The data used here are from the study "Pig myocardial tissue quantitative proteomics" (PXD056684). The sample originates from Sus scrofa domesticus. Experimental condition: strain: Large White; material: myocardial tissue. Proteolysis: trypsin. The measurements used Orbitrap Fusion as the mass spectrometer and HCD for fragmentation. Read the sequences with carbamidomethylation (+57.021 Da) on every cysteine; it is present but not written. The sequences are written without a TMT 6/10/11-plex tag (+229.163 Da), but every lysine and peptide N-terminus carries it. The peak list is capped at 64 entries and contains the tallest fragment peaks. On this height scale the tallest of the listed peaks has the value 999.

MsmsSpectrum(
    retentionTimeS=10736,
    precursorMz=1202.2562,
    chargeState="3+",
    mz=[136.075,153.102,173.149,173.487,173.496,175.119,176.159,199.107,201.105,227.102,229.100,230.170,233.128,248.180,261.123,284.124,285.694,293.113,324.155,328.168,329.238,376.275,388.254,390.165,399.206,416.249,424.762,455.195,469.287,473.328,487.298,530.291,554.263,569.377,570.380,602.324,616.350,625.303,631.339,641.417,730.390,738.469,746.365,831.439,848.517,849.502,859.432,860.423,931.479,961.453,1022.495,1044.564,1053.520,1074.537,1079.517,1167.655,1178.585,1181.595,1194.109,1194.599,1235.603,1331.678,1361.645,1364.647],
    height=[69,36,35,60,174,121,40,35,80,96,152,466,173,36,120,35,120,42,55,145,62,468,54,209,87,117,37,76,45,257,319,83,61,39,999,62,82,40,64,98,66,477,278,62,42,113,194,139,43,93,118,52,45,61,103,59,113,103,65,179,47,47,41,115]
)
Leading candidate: VSAENEYGVGEPYEMPEPMVATEQPAPPK
Reliability: very high
Also possible: n/a
Modified residues: only the fixed ones | Error: -1.4 ppm | Explained intensity: 69% | Bonds covered: 15 of 28 | Observed mass: 3603.747 Da | Stretches of unproven order: S2-E4, P12-V20, A21-Q24
Labelled peaks: 136.08 imm(Y), 199.11 internal EP-CO, 201.11 internal MP-CO, 227.10 internal EP, 229.10 internal MP, 230.17 tag ion, 233.13 internal PY-CO, 261.12 internal PY, 284.12 internal GEP, 285.69 y3^2, 293.11 internal EY, 324.16 internal PEP, 328.17 internal PMV, 329.24 b1, 376.28 y1, 390.17 internal EPY, 399.21 internal PMVA, 455.20 internal MPEP, 473.33 y2, 554.26 internal PEPMV, 570.38 y3, 616.35 b4, 625.30 internal PEPMVA, 641.42 y4, 730.39 b5, 738.47 y5, 831.44 a6, 849.50 y6-NH3, 859.43 b6, 1022.50 b7, 1079.52 b8, 1167.66 y9, 1178.59 b9, 1235.60 b10, 1364.65 b11
Probable co-eluting peptide: WNTDNTLGTEITVEDQLAR (2+), giving 175.12 y1, 487.30 y4, 530.29 b2, 602.32 y5, 631.34 b3, 746.37 b4, 931.48 y8, 961.45 b6, 1044.56 y9, 1074.54 b7, 1331.68 y12, 1361.65 b10